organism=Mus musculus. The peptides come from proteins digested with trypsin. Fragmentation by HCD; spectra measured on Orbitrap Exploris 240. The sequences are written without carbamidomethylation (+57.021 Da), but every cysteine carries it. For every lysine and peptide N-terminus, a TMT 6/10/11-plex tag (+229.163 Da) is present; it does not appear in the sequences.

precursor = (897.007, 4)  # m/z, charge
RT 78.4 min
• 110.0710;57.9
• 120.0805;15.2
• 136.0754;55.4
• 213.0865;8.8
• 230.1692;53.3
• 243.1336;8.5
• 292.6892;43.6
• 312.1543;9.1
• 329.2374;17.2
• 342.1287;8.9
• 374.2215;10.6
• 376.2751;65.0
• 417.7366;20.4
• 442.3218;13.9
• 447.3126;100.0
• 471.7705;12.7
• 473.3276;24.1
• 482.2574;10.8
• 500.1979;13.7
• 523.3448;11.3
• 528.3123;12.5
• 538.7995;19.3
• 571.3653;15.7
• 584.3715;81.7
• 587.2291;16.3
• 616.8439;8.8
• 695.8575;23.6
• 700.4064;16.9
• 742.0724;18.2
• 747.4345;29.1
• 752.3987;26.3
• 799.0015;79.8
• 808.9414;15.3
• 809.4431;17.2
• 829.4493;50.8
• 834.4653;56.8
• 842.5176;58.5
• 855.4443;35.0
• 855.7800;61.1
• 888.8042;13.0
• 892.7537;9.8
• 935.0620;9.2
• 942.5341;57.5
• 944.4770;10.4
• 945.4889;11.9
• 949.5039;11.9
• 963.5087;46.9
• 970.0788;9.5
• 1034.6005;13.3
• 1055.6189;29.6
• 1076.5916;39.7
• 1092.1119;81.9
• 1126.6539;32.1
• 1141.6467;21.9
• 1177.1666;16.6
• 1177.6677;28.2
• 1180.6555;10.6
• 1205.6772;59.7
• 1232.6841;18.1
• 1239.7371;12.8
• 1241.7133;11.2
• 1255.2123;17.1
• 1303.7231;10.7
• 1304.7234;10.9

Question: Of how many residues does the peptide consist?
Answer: 27 residues in total.

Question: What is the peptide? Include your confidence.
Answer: VLEEELLALKSPSAEDVAGVLESYHAK (high)

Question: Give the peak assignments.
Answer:
m/z 110.0710: imm(H)
m/z 136.0754: imm(Y)
m/z 230.1692: intact tag
m/z 243.1336: int LE
m/z 292.6892: y3²⁺
m/z 329.2374: b1
m/z 374.2215: y4²⁺
m/z 376.2751: y1
m/z 417.7366: y5²⁺
m/z 442.3218: b2
m/z 447.3126: y2
m/z 482.2574: y6²⁺
m/z 500.1979: int PSAED
m/z 538.7995: y7²⁺
m/z 571.3653: b3
m/z 584.3715: y3
m/z 616.8439: y9²⁺
m/z 700.4064: b4
m/z 747.4345: y4
m/z 799.0015: b10²⁺
m/z 829.4493: b5
m/z 834.4653: y5
m/z 842.5176: b11²⁺
m/z 892.7537: parent-NH3⁴⁺
m/z 942.5341: b6
m/z 963.5087: y6
m/z 970.0788: b14²⁺
m/z 1034.6005: b15²⁺
m/z 1055.6189: b7
m/z 1076.5916: y7
m/z 1092.1119: b16²⁺
m/z 1126.6539: b8
m/z 1141.6467: b17²⁺
m/z 1177.1666: b18²⁺
m/z 1177.6677: b18²⁺ iso1
m/z 1205.6772: b19²⁺
m/z 1232.6841: y9
m/z 1239.7371: b9
m/z 1255.2123: b20²⁺
m/z 1303.7231: y10
m/z 1304.7234: y10 iso1